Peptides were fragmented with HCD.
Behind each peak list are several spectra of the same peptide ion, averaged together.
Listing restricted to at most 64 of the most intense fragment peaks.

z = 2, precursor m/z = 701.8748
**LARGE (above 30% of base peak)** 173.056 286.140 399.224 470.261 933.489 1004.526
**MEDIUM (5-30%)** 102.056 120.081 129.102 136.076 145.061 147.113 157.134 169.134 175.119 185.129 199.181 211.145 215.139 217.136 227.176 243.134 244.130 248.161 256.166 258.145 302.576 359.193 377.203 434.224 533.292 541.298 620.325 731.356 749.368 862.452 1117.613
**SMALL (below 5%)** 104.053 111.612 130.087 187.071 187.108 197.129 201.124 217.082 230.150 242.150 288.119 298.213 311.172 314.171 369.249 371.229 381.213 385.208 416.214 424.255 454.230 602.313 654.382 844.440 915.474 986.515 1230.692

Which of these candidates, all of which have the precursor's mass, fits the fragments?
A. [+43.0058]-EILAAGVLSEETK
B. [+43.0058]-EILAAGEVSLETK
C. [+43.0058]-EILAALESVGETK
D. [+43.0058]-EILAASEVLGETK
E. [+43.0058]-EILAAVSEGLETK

Chosen: C ([+43.0058]-EILAALESVGETK). Ion types: b and y; matched: 13 for A, 13 for B, 18 for C, 14 for D and 13 for E.

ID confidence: 99%
Annotation: 102.056: immonium E | 129.102: y(1)-H2O | 130.087: y(1)-NH3 | 145.061: a(1) | 147.113: y(1) | 157.134: internal LA-CO | 173.056: b(1) | 185.129: internal LA | 187.071: internal GE | 187.108: internal SV | 199.181: internal IL-CO | 215.139: internal LE-CO | 217.082: internal ES | 227.176: internal IL | 230.150: y(2)-H2O | 243.134: internal LE | 244.130: internal SVG | 248.161: y(2) | 256.166: internal LAA | 258.145: a(2) | 286.140: b(2) | 288.119: internal GET | 298.213: internal ILA | 314.171: internal ALE | 359.193: y(3)-H2O | 369.249: internal ILAA | 371.229: a(3) | 377.203: y(3) | 381.213: b(3)-H2O | 385.208: internal AALE | 399.224: b(3) | 416.214: y(4)-H2O | 434.224: y(4) | 470.261: b(4) | 533.292: y(5) | 541.298: b(5) | 602.313: y(6)-H2O | 620.325: y(6) | 654.382: b(6) | 731.356: y(7)-H2O | 749.368: y(7) | 844.440: y(8)-H2O | 862.452: y(8) | 915.474: y(9)-H2O | 933.489: y(9) | 986.515: y(10)-H2O | 1004.526: y(10) | 1117.613: y(11) | 1230.692: y(12)